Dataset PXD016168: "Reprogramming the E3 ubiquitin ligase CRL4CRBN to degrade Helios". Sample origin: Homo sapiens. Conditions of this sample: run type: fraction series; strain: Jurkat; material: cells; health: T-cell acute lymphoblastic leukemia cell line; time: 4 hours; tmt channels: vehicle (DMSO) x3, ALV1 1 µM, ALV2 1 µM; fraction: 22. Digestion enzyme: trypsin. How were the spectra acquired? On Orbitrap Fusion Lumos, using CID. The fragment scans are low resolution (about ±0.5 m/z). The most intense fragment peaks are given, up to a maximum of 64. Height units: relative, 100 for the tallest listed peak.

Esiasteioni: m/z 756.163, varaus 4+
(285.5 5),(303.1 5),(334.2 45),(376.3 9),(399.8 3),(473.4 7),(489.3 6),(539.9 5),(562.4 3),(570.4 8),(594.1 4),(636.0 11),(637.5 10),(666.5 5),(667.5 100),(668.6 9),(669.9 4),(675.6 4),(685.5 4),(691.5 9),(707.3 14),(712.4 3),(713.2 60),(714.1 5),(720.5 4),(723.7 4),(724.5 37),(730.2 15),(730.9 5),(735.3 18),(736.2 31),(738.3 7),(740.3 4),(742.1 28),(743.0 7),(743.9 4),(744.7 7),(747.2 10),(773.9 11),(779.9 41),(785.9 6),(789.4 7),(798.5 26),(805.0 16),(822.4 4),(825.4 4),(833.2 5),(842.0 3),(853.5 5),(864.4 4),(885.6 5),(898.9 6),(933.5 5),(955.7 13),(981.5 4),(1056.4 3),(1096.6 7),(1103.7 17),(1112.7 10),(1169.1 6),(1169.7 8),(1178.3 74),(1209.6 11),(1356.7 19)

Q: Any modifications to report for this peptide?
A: Yes. Modification entry: a TMT 6/10/11-plex tag on the N-terminus, carbamidomethylation on C4 and a TMT 6/10/11-plex tag on K24.

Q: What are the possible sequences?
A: (+229.16)-LVAC(+57.02)AQSGHEVTLSNLNLSMPPPK(+229.16) (confidence 99%)

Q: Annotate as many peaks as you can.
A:
| m/z | ion |
|---|---|
| 667.5 | y4 |
| 1178.3 | b20++ |
| 334.2 | y4++ |
| 742.1 | b12++ |
| 798.5 | y5 or b13++ |
| 1103.7 | b19-H2O++ |
| 955.7 | b16++ |
| 1112.7 | y8 or b19++ |
| 376.3 | y1 |
| 691.5 | b11++ |
| 668.6 | y4 iso1 |
| 570.4 | y3 |
| 473.4 | y2 |
| 885.6 | y6 |
| 981.5 | y7-NH3 |
| 399.8 | y5++ |
| 842.0 | b14++ |

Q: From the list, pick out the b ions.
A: b11, b12, b14, b16 and b20.

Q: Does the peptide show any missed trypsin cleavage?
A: Missed sites: 0.